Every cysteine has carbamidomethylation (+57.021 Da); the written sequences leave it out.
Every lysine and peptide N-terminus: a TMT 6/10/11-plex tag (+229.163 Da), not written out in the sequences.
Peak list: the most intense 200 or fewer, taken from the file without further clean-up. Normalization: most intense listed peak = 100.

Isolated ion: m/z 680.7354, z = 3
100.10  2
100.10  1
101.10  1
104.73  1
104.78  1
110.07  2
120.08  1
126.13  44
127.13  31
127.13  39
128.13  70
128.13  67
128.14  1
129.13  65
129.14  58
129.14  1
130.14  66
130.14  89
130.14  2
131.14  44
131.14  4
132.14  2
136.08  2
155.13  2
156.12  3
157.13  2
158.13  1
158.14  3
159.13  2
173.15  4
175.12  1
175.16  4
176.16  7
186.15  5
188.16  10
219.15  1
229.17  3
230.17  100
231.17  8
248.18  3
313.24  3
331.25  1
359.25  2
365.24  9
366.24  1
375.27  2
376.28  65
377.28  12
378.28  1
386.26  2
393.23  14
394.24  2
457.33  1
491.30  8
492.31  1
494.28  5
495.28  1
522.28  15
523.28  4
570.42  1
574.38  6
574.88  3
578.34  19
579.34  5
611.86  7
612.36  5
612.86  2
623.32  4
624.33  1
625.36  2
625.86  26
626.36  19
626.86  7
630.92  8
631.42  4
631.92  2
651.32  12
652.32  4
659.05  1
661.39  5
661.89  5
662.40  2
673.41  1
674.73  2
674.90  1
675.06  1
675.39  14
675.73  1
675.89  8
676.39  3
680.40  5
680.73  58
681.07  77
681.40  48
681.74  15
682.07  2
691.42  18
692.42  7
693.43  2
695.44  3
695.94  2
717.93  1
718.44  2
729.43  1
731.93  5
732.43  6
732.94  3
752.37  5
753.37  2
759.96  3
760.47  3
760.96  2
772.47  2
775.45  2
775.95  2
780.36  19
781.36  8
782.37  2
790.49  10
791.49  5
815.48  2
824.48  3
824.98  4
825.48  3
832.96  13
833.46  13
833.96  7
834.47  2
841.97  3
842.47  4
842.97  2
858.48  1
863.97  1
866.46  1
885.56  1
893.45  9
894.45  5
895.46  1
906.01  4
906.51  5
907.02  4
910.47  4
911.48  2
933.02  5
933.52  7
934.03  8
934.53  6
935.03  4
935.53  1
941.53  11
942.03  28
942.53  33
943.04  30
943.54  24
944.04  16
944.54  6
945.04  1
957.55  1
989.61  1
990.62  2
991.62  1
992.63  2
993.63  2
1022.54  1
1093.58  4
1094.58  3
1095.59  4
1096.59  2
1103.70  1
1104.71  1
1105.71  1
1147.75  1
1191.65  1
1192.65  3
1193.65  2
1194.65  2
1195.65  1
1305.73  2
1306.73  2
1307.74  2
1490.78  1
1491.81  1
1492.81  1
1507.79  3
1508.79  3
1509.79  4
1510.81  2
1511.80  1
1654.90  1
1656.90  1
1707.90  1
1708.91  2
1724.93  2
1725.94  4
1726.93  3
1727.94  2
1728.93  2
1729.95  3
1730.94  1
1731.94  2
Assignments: y1 +K at 376.28, y2 +D at 491.30, y3 +S at 578.34, y4 +L at 691.42, y5 +V at 790.49, y6 +K at 1147.75, y6++ at 574.38, y7++ +I at 630.92, y8++ +E at 695.44, y9++ +E at 759.96, y10++ +E at 824.48, b1 +Y at 393.23, b2 +E at 522.28, b3 +E at 651.32, b4 +E at 780.36, b5 +I at 893.45, b6++ +K at 625.86, b7++ +V at 675.39, b8++ +L at 731.93, b9++ +S at 775.45, b10++ +D at 832.96, y1-NH3 at 359.25, y4-H2O at 673.41, y5-H2O at 772.47, y10-H2O++ at 815.48, a1 at 365.24, a2 at 494.28, a3 at 623.32, a4 at 752.37, prec-H2O+++ at 674.73, prec+++ at 680.73, internal KV at 457.33, internal IKV at 570.42, internal EEIK at 729.43, Y immonium at 136.08, tag ion at 230.17, tag reporter at 126.13, tag reporter at 127.13, tag reporter at 127.13, tag reporter at 128.13, tag reporter at 128.13, tag reporter at 128.14, tag reporter at 129.13, tag reporter at 129.14, tag reporter at 129.14, tag reporter at 130.14, tag reporter at 130.14, tag reporter at 130.14, tag reporter at 131.14, tag reporter at 131.14, tag reporter isotope at 132.14, tag ion isotope at 231.17, a1 isotope at 366.24, y1 isotope at 377.28, y1 2nd isotope at 378.28, b1 isotope at 394.24, y2 isotope at 492.31, a2 isotope at 495.28, b2 isotope at 523.28, y6++ isotope at 574.88, y3 isotope at 579.34, a3 isotope at 624.33, b6++ isotope at 626.36, b6++ 2nd isotope at 626.86, y7++ isotope at 631.42, y7++ 2nd isotope at 631.92, b3 isotope at 652.32, prec-H2O+++ isotope at 675.06, b7++ isotope at 675.89, b7++ 2nd isotope at 676.39, prec+++ isotope at 681.07, prec+++ 2nd isotope at 681.40, prec+++ 3rd isotope at 681.74, y4 isotope at 692.42, y4 2nd isotope at 693.43, y8++ isotope at 695.94, b8++ isotope at 732.43, b8++ 2nd isotope at 732.94, a4 isotope at 753.37, y9++ isotope at 760.47, y9++ 2nd isotope at 760.96, b9++ isotope at 775.95, b4 isotope at 781.36, b4 2nd isotope at 782.37, y5 isotope at 791.49, y10++ isotope at 824.98, y10++ 2nd isotope at 825.48, b10++ isotope at 833.46, b10++ 2nd isotope at 833.96, b10++ 3rd isotope at 834.47, b5 isotope at 894.45, b5 2nd isotope at 895.46
Suggested sequence: YEEEIKVLSDK
Estimated probability: 99%
Other possibilities: none
Mods: only the fixed ones
Bond coverage: 10 of 10
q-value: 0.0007
Source protein: Tropomyosin alpha-1 chain (Tpm1, P58771)
Organism: Mus musculus
Measured neutral mass: 2039.184 Da
Order not fixed by the main ion series: none

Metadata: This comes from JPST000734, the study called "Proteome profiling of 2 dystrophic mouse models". organism=Mus musculus. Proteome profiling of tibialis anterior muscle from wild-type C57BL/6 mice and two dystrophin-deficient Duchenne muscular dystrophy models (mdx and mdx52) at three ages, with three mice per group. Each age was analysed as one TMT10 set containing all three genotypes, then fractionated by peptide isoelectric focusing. Experimental condition: strain: C57BL/6 background; material: tibialis anterior muscle; health: mixed: healthy and Duchenne muscular dystrophy models; time: 80 weeks of age; multiplexed genotypes: wild type, mdx, mdx52 (3 mice each); fraction: IEF fraction 43. Digested with trypsin. Acquisition: HCD on Q Exactive.